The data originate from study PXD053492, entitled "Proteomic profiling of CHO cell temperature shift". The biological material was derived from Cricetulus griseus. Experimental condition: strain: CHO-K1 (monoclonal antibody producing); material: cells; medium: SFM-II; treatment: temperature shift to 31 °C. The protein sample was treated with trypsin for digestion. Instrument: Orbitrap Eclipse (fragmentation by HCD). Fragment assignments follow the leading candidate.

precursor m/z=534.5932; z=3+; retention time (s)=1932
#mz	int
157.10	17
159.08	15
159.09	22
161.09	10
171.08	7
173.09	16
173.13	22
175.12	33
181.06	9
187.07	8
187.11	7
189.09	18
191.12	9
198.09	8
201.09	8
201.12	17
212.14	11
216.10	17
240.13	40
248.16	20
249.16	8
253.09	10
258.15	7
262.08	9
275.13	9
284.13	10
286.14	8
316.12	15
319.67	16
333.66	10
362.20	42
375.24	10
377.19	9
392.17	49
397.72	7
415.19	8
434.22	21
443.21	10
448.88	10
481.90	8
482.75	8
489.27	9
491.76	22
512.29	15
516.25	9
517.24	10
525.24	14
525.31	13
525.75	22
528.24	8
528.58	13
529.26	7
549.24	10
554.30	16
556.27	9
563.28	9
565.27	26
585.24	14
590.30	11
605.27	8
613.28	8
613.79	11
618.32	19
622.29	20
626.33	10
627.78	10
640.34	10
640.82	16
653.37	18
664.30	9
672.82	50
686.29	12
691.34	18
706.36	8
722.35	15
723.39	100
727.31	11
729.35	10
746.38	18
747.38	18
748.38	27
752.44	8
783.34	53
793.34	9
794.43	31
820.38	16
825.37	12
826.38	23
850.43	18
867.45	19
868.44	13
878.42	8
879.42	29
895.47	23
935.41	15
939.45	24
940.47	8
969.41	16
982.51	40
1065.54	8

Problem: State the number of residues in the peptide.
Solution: 15 residues.

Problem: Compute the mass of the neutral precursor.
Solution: Neutral mass = 3 × (m/z − 1.00728) = 1600.758 Da.

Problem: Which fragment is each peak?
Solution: [(159.08, "b2"), (175.12, "y1"), (240.13, "b3-H2O"), (258.15, "b3"), (362.20, "y6++"), (375.24, "y3"), (397.72, "y7++"), (448.88, "y12+++"), (481.90, "y13+++"), (482.75, "y9-H2O++"), (491.76, "y9++"), (512.29, "y4"), (528.58, "precursor-H2O+++"), (556.27, "y10-H2O++"), (565.27, "y10++"), (590.30, "y11-CH4SO++"), (605.27, "b12-H2O++"), (613.79, "y11-NH3++"), (622.29, "y11++"), (626.33, "y5"), (640.82, "y12-CH4SO++"), (664.30, "y12-NH3++"), (672.82, "y12++"), (706.36, "y6-NH3"), (722.35, "y13++"), (723.39, "y6"), (794.43, "y7"), (895.47, "y8"), (982.51, "y9"), (1065.54, "y10-CH4SO")]

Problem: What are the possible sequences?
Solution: GTVTNM[Oxidation]STAPNHTVR (high, 99%)